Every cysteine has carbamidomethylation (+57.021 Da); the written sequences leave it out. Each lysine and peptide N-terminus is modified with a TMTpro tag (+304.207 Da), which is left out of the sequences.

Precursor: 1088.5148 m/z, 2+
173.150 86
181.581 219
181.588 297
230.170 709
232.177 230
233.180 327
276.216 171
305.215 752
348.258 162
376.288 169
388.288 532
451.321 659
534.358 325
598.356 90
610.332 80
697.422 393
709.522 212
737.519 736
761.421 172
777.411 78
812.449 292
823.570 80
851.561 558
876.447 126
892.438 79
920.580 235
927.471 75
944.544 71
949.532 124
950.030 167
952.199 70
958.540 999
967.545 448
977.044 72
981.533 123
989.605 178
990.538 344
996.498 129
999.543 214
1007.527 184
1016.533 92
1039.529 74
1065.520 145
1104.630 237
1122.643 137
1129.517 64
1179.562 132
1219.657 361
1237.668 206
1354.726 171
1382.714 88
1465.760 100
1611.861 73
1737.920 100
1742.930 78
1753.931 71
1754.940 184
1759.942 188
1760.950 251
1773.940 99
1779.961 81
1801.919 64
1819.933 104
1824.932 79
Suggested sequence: KNS(ph)S(ph)DDYM(ox)K, 80% or KNS(ph)SDDY(ph)M(ox)K, 10% or KNSS(ph)DDY(ph)M(ox)K, 5%
The site of the modification is ambiguous.
From protein: Major facilitator superfamily domain-containing protein, putative (PF3D7_1203400, Q8I611); Location: 918-926
Annotated peaks (first sequence):
* 305.22 = cleaved tag
* 737.52 = b1
* 451.32 = y1
* 851.56 = b2
* 697.42 = y3-CH4SO
* 534.36 = y2-CH4SO
* 812.45 = y4-CH4SO
* 920.58 = b3-H3PO4
* 709.52 = a1
* 761.42 = y3
* 876.45 = y4
* 598.36 = y2
* 823.57 = a2
* 927.47 = y5-CH4SO
* 1039.53 = prec-H3PO4^2

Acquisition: The biological material was derived from Plasmodium falciparum 3D7. Sample details: strain: 3D7; material: schizonts; treatment: compound 2 for 2 h then washout for 15 min; extract: phosphopeptides (SMOAC TiO2 and Fe-NTA), high pH reversed-phase fraction; tmt mix: PKG-GFP control, pkg T695A and pkg T695E lines (rapamycin treated), 3 biological x 2 technical replicates; fraction: 4. Digested with trypsin. Which instrument and fragmentation? Orbitrap Eclipse and HCD.